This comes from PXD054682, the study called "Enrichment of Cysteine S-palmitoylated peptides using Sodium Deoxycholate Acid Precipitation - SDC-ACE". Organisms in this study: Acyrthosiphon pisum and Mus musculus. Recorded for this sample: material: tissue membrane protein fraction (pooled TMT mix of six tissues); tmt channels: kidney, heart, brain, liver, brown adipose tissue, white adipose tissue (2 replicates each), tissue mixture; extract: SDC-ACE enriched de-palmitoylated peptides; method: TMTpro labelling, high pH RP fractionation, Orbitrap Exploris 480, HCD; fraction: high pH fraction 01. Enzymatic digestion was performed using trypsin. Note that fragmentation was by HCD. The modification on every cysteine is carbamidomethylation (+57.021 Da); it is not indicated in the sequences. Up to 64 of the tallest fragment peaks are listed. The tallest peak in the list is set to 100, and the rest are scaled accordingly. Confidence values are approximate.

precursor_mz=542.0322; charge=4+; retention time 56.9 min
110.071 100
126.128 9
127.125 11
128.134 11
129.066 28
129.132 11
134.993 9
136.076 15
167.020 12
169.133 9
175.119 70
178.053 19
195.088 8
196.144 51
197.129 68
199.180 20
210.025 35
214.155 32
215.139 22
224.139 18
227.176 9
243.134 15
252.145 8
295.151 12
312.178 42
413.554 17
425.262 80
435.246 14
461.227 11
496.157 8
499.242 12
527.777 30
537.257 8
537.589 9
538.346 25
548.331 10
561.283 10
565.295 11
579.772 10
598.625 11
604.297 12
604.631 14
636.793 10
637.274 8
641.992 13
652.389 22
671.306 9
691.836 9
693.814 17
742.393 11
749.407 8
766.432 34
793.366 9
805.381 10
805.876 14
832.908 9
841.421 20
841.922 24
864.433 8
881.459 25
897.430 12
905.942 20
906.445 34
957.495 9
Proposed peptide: QILEALRYCHDNNIIHR, probability 99%
Mods: only the fixed ones | Formula: C93H149N31O27S | Calculated monoisotopic mass: 2164.0960 Da | Source protein: Peripheral plasma membrane protein CASK (Cask, O70589) | Location: 124-140 | Precursor neutral mass: 2164.100 Da
What each peak is:
H immonium	110.071
Y immonium	136.076
y1	175.119
int IL-CO	199.180
a2	214.155
int LE-CO	215.139
b2-H2O	224.139
int IL	227.176
int LE	243.134
y2-NH3	295.151
y2	312.178
y3	425.262
y4	538.346
y13 3+	561.283
b9-H2O 2+	565.295
y14 3+	604.297
y14 3+ isotope	604.631
y15 3+	641.992
y5	652.389
y10 2+	671.306
b11-NH3 2+	691.836
y6-NH3	749.407
y6	766.432
b13-H2O 2+	805.381
b13-NH3 2+	805.876
y13-NH3 2+	832.908
y13 2+	841.421
y13 2+ isotope	841.922
y7-NH3	864.433
y7	881.459
y14-NH3 2+	897.430
y14 2+	905.942
y14 2+ isotope	906.445